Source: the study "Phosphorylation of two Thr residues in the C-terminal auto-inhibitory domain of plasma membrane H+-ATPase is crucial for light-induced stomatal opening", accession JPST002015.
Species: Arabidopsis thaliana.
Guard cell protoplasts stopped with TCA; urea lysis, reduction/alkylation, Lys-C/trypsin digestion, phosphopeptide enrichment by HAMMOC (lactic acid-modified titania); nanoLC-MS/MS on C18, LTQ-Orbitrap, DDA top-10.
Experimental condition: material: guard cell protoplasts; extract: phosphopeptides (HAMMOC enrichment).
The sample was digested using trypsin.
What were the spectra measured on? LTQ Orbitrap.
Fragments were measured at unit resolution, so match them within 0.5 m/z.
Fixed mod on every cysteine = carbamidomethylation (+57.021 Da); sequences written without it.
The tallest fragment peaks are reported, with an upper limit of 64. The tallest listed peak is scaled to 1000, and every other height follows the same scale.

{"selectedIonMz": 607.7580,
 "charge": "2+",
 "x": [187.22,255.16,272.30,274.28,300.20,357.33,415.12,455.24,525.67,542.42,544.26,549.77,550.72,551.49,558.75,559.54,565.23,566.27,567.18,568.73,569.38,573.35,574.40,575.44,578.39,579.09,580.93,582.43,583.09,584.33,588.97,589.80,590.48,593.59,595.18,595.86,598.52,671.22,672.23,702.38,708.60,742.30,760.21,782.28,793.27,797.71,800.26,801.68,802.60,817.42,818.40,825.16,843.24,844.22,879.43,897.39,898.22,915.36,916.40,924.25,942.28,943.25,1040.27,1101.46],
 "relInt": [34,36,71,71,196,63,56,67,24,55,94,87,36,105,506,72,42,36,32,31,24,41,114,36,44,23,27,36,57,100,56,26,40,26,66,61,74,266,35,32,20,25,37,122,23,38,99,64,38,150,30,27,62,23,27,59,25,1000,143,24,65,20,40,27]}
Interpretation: LWDESET[Phospho]VR - high, 99%
Molecular formula: C49H76N13O21P
Matched intensity: 67%
Bonds covered: 7 of 8
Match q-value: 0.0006
Stretches of unproven order: V8-R9
Peak identities: 915.36 = y7; 558.75 = parent-H3PO4^2; 671.22 = y5; 300.20 = b2; 817.42 = y7-H3PO4; 916.40 = y7 isotope; 782.28 = y6-H2O; 551.49 = y8^2; 584.33 = y4; 800.26 = y6; 544.26 = b4; 272.30 = a2; 274.28 = y2; 455.24 = y3; 357.33 = y3-H3PO4; 843.24 = b7-H3PO4; 897.39 = y7-H2O; 573.35 = y5-H3PO4; 672.23 = y5 isotope; 702.38 = y6-H3PO4; 818.40 = y7-H3PO4 isotope; 1101.46 = y8; 898.22 = y7-H2O isotope; 742.30 = b6-H2O; 844.22 = b7-H3PO4 isotope